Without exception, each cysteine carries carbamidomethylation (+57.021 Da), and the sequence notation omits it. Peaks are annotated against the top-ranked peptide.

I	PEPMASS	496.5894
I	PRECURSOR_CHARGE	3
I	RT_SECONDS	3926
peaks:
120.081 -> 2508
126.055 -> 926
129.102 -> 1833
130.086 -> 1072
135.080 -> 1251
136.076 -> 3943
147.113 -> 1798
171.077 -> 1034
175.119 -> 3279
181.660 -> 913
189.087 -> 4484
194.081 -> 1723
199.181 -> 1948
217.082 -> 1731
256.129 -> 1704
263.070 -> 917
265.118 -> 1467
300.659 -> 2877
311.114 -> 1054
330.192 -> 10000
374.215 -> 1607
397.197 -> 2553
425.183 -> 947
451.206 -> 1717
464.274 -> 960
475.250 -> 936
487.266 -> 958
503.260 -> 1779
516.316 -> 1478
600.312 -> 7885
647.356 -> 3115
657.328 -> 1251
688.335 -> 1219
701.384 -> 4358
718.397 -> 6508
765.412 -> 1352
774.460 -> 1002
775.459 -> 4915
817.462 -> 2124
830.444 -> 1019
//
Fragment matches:
m/z 175.119: y1
m/z 300.659: y5++
m/z 374.215: y3
m/z 503.260: y4
m/z 600.312: y5
m/z 688.335: b7
Sequences that fit:
1) GGVIM[+15.9949]DVVTPEQAR (prob. 0.90)
Modifications: oxidation on M5
Molecular formula: C62H106N18O22S
Calculated mass: 1486.7450 Da
Precursor mass error: +0.9 ppm
Intensity explained: 20%
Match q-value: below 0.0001
Protein's organism: Mycobacterium tuberculosis
Measured neutral mass: 1486.746 Da
Stretches of unproven order: G1-V7, V8-T9, Q12-A13

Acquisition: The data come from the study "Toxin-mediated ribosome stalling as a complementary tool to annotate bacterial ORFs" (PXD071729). Organism: Mycobacterium tuberculosis H37Rv. For digestion, trypsin was used. Measured on Orbitrap Eclipse.